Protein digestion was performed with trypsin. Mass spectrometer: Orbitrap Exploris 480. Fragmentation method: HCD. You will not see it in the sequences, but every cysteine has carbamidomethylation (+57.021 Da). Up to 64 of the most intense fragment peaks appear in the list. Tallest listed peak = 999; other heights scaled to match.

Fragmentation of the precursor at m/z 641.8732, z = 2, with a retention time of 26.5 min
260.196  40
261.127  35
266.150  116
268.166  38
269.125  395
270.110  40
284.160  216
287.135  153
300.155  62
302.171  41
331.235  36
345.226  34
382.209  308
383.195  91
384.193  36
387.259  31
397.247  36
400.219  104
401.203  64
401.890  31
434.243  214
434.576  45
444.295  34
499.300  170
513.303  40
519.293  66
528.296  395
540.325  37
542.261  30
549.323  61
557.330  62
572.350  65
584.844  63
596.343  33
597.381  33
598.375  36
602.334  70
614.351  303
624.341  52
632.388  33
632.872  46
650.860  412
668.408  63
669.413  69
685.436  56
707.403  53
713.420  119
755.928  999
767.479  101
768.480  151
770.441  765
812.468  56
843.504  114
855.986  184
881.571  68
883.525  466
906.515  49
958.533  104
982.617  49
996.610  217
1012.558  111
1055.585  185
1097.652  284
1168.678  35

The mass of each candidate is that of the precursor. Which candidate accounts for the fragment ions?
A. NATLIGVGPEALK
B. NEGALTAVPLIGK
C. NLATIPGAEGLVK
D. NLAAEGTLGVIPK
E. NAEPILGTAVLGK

A, sequence NATLIGVGPEALK. Per candidate, the matched b and y ions number 12 for A, 3 for B, 6 for C, 2 for D and 4 for E.

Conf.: near certain, 99%
Identified fragments:
260.196  y2
269.125  b3-18
270.110  b3-17
287.135  b3
331.235  y3
382.209  b4-18
383.195  b4-17
400.219  b4
513.303  b5
540.325  y11-18^2+
557.330  y5
596.343  y6-18
614.351  y6
632.872  parent-18^2+
713.420  y7
770.441  y8
883.525  y9
996.610  y10
1097.652  y11
Probably mixed in: LLPDGTLQVAVR/2 at m/z 641.38, with y3 345.226, y4 444.295, y5 572.350, y6 685.436, y8 843.504, y9 958.533, y10 1055.585